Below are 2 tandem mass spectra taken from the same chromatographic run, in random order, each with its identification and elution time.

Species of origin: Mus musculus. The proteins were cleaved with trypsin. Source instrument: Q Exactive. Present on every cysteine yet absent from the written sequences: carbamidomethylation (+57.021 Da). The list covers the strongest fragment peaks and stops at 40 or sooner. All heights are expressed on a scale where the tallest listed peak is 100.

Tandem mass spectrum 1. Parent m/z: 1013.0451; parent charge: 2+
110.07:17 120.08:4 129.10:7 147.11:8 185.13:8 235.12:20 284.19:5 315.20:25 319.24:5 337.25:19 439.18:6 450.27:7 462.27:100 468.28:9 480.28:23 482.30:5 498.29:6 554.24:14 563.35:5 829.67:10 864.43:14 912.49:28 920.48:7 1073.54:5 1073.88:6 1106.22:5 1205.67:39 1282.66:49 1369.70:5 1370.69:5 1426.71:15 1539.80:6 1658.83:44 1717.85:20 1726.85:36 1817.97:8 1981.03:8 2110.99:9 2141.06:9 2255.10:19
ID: LAVTTLGSPCLPWNSLPAK
Confidence: firm
Other candidates: n/a
Fragment assignments:
ion	m/z
y11	1282.66
y8	912.49
y3	315.20
y13	1426.71
b5-18	468.28
b2	185.13
y1	147.11
y1-18	129.10
y14	1539.80
y5-17	498.29
y12	1369.70
b3	284.19
Retention time: 70.5 min

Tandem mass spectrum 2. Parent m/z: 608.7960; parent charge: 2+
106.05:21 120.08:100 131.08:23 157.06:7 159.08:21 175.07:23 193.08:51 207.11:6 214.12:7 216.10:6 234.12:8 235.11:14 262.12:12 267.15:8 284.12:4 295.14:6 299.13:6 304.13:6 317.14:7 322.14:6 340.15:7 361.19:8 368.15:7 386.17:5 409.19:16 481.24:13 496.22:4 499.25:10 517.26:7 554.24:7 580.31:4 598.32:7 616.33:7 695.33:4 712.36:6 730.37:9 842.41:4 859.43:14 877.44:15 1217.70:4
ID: SAGTSLVNFFSS
Confidence: firm
Other candidates: n/a
Fragment assignments:
ion	m/z
imm(F)	120.08
y2	193.08
a2	131.08
y2-18	175.07
b2	159.08
y1	106.05
int NFF	409.19
b9	877.44
int FS	235.11
b9-18	859.43
int NF	262.12
b6-18	499.25
b8	730.37
int NF-28	234.12
int FF-28	267.15
int VNF	361.19
b7-18	598.32
int VN	214.12
y3	340.15
b6	517.26
b4	317.14
b7	616.33
int FS-28	207.11
b3	216.10
int FF	295.14
b4-18	299.13
y3-18	322.14
b8-18	712.36
b5-18	386.17
int NFFS	496.22
Retention time: 72.4 min